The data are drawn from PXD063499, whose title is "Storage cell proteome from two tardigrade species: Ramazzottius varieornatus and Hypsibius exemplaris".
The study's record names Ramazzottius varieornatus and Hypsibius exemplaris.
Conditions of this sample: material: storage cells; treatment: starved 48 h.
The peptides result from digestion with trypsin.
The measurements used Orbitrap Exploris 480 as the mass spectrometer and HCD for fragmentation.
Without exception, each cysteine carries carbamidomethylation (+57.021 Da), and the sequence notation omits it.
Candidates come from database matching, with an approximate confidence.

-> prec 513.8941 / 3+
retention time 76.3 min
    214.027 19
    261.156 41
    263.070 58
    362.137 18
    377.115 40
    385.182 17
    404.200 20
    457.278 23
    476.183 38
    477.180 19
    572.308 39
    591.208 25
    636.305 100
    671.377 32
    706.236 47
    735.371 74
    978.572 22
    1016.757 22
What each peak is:
- 261.156: y2
- 263.070: b2
- 362.137: internal-VDM[Oxidation]
- 377.115: b3
- 457.278: y4-CH4SO
- 476.183: b4
- 572.308: y5-CH4SO
- 591.208: b5
- 636.305: y5
- 671.377: y6-CH4SO
- 706.236: b6
- 735.371: y6
Top hit: M[Oxidation]DNVDDVVDM[Oxidation]LNK
Match confidence: 99%
Elemental formula: C61H102N16O26S2; Calculated mass: 1538.6593 Da; Precursor error: +0.8 ppm; Matched intensity: 82%; Neutral mass: 1538.660 Da